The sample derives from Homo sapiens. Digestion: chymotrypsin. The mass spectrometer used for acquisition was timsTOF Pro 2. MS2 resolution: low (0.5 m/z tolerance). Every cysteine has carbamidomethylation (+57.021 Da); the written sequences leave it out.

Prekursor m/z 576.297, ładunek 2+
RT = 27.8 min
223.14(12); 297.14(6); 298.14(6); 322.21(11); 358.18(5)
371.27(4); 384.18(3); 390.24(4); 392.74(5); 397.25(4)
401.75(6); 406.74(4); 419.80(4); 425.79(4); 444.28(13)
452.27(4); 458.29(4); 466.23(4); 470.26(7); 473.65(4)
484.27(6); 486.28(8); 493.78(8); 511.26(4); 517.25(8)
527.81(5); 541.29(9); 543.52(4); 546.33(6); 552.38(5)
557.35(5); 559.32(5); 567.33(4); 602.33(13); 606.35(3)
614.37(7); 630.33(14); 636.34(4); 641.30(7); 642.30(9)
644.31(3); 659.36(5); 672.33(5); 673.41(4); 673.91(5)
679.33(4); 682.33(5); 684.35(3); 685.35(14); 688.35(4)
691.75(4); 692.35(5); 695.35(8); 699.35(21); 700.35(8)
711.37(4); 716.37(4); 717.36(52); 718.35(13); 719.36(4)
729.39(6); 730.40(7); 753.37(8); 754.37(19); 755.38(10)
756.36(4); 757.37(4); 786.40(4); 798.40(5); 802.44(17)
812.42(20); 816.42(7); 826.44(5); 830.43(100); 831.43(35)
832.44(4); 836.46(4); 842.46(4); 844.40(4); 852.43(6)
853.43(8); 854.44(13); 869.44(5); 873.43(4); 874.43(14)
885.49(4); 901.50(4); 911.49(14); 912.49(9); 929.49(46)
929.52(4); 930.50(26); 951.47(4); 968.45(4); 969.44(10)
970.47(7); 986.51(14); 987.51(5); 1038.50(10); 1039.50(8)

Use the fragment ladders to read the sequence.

Precursor at m/z 576.297 and 2+, hence neutral mass 1150.579 Da.

y series, reading in from the C-terminus, initial value water plus a proton (19.018):
y2 223.14: +204.12 = possibly F + G, or G + M(+15.99)
y3 322.21: +99.07 = V
y ion 836.46: +514.25 = unidentified residues
y ion 951.47: +115.01 = D
y ion 1038.50: +87.03 = S
From: last y ion; to: whole peptide (MH+); difference: 113.09 = L/I

b-ion series, N-terminus onward, starting at 1.007 (a proton):
b ion 444.28: +443.27 = unidentified residues
b ion 559.32: +115.04 = D
b ion 630.33: +71.01 = A
b ion 717.36: +87.03 = S
b ion 830.43: +113.07 = L/I
b ion 929.49: +99.06 = V
b ion 986.51: +57.02 = G
Delta mass, final b ion to full peptide (MH+ minus water): 147.07 = F

Given the precursor mass, the b ion at 444.28 and the y ion at 836.46 break bonds that are 128.15 apart: K/Q

The spectrum matches ISDKDASIVGF, whose calculated mass is 1150.587 Da. Telling L from I or K from Q takes more than these masses.

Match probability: 0.99
Annotation:
* 223.14 = y2
* 298.14 = b3-H2O
* 322.21 = y3
* 444.28 = b4
* 541.29 = b5-H2O
* 559.32 = b5
* 602.33 = a6
* 630.33 = b6
* 699.35 = b7-H2O
* 717.36 = b7
* 718.35 = b7 isotope
* 802.44 = a8
* 812.42 = b8-H2O
* 830.43 = b8
* 831.43 = b8 isotope
* 836.46 = y8
* 911.49 = b9-H2O
* 929.49 = b9
* 951.47 = y9
* 969.44 = b10-NH3
* 970.47 = b10-NH3 isotope
* 986.51 = b10
* 987.51 = b10 isotope
* 1038.50 = y10
* 1039.50 = y10 isotope